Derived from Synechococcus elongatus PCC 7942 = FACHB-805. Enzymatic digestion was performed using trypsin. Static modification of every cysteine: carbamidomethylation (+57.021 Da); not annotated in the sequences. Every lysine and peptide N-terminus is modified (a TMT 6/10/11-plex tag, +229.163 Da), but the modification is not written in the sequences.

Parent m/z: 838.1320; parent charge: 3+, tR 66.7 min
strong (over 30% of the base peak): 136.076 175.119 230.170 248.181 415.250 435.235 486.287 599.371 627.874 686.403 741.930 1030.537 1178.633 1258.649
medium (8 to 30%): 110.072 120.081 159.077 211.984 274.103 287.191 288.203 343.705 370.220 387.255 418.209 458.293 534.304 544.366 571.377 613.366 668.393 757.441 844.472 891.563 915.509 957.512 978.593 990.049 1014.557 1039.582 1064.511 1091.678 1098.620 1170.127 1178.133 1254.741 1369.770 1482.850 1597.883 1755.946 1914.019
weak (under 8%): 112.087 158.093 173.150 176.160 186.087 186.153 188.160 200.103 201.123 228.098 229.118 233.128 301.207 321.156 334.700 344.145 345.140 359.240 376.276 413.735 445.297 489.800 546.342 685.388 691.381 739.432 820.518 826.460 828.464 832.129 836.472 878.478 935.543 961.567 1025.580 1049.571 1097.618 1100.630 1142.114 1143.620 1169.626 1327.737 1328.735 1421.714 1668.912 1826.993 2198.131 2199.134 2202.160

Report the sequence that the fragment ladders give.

The neutral mass is 2511.374 Da for the 3+ precursor at m/z 838.1320.

y ladder as read from the C-terminus, with water plus a proton (19.018) as the base:
y1 175.119: +156.101 = R
y3 435.235: +260.116 = a gap that may be L/I + M(+15.99), or P + Y (this step gives no order)
y4 534.304: +99.069 = V
y5 891.563: +357.259 = K(+229.16)
y6 978.593: +87.030 = S
y7 1091.678: +113.085 = L/I
y8 1254.741: +163.063 = Y
y9 1369.770: +115.029 = D
y10 1482.850: +113.080 = L/I
y11 1597.883: +115.033 = D
y12 1668.912: +71.029 = A
y13 1755.946: +87.034 = S
y14 1826.993: +71.047 = A
y15 1914.019: +87.026 = S
MH+ minus the last y ion: 598.36 = unidentified residues

b-ion ladder, read starting at the N-terminus, from a single proton (1.007):
b1 287.191: +286.184 = G with the terminal +229.16
b2 415.250: +128.059 = Q
b3 486.287: +71.037 = A
b4 599.371: +113.084 = L/I
b5 686.403: +87.032 = S
b6 757.441: +71.038 = A
b7 844.472: +87.031 = S
b8 915.509: +71.037 = A
b9 1030.537: +115.028 = D
b10 1143.620: +113.083 = L/I
b11 1258.649: +115.029 = D
b12 1421.714: +163.065 = Y

So far the sequence reads GQALSASADLDYLSKV<260.116>R, with masses in place of the unread parts. L is written for L/I.

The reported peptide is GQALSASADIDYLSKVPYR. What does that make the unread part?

260.116 = PY (calculated 260.116)
Calculated mass 2511.374 Da; observed 2511.374 Da.

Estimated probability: 99%
Marked peaks: 112.087 imm R-NH3, 136.076 imm Y, 158.093 y1-NH3, 159.077 internal SA, 175.119 y1, 200.103 internal QA, 201.123 internal LS, 229.118 internal DI, 230.170 tag ion, 274.103 internal SAD, 287.191 b1, 321.156 y2-NH3, 344.145 internal DID, 345.140 internal ASAD, 387.255 a2, 415.250 b2, 418.209 y3-NH3, 435.235 y3, 445.297 internal SK, 458.293 a3, 486.287 b3, 489.800 y6++, 534.304 y4, 544.366 internal SKV, 546.342 y7++, 571.377 a4, 599.371 b4, 627.874 y8++, 668.393 b5-H2O, 685.388 y9++, 686.403 b5, 739.432 b6-H2O, 741.930 y10++, 757.441 b6, 826.460 b7-H2O, 832.129 precursor-H2O+++, 844.472 b7, 878.478 y13++, 891.563 y5, 915.509 b8, 957.512 y15++, 961.567 y6-NH3, 978.593 y6, 990.049 b15++, 1030.537 b9, 1039.582 b16++, 1049.571 y17++, 1091.678 y7, 1143.620 b10, 1254.741 y8, 1258.649 b11, 1369.770 y9, 1421.714 b12, 1482.850 y10, 1597.883 y11, 1668.912 y12, 1755.946 y13, 1826.993 y14, 1914.019 y15